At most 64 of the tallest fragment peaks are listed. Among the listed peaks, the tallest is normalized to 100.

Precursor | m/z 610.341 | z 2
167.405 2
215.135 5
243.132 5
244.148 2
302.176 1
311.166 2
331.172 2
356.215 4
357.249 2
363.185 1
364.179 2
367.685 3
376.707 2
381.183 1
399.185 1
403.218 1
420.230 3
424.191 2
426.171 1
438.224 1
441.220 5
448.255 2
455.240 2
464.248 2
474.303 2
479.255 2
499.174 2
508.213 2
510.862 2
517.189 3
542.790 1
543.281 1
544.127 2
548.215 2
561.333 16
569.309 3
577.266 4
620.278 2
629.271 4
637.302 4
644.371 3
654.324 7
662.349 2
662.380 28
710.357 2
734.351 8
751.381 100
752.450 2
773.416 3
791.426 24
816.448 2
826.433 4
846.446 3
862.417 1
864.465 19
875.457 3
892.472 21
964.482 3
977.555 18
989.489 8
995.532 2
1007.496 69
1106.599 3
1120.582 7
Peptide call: IEIIPNVHER
Match confidence: high, 99%
Alternatives: -
Modifications: none | Molecular formula: C54H90N16O16 | Monoisotopic mass: 1218.6721 Da | Precursor neutral mass: 1218.667 Da | Order not fixed by the main ion series: N6-V7, H8-R10
What each peak is: y6+ (751.381) | b6-H2O+ (662.380) | y7+ (864.465) | y8+ (977.555) | y6-NH3+ (734.351) | y5+ (654.324) | b2+ (243.132) | y3+ (441.220) | a2+ (215.135) | int(PNVHE) (577.266) | b3+ (356.215) | y5-NH3+ (637.302) | y6-NH3++ (367.685) | y7-H2O+ (846.446) | y9+ (1106.599) | y3-NH3+ (424.191)
Likely interfering peptide: VLDTETSLVSR, charge 2, m/z 610.33; its peaks: y4+ (474.303) | y5+ (561.333) | y7+ (791.426) | y8+ (892.472) | y9+ (1007.496) | y10+ (1120.582)

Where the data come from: Enzymatic digestion was performed using trypsin. Source instrument: timsTOF Pro.